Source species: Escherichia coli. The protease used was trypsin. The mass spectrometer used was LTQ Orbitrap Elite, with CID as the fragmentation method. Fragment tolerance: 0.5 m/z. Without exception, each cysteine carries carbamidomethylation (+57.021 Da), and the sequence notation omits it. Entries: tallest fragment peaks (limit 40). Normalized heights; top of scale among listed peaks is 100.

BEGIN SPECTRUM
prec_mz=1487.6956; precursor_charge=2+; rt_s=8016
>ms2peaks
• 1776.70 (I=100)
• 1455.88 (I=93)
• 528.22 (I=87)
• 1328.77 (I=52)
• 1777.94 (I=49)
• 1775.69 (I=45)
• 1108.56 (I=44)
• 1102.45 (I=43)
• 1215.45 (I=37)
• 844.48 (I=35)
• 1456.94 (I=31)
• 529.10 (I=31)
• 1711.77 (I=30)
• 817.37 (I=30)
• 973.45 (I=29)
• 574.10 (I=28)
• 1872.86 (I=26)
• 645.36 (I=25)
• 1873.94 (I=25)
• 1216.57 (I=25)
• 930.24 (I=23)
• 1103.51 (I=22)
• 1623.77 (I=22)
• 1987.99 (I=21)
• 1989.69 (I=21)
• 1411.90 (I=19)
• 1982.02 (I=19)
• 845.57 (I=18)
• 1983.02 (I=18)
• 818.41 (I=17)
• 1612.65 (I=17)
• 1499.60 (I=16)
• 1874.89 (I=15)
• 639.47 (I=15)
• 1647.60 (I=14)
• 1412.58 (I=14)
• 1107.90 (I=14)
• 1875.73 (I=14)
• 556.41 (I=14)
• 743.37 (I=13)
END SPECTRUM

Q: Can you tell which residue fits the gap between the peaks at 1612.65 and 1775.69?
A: The difference is 163.04, which corresponds to tyrosine (Y), residue mass 163.06.

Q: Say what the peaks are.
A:
528.22 y5
743.37 y7 +SQ
844.48 y8 +T
973.45 y9 +E
1102.45 y10 +E
1215.45 y11 +I
1328.77 y12 +L
1612.65 y14 +HM[Oxidation]
1775.69 y15 +Y
1987.99 y17 +PD
574.10 b5
645.36 b6 +A
817.37 b8 +DG
930.24 b9 +I
1499.60 b14
1872.86 b17 +M[Oxidation]LI
529.10 y5 M+1
818.41 b8 M+1
845.57 y8 M+1
1103.51 y10 M+1
1216.57 y11 M+1
1873.94 b17 M+1

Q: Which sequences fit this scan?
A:
* [Gln->pyro-Glu]-QVAEYADGIGPDYHM[Oxidation]LIEETSQPGNIK, confident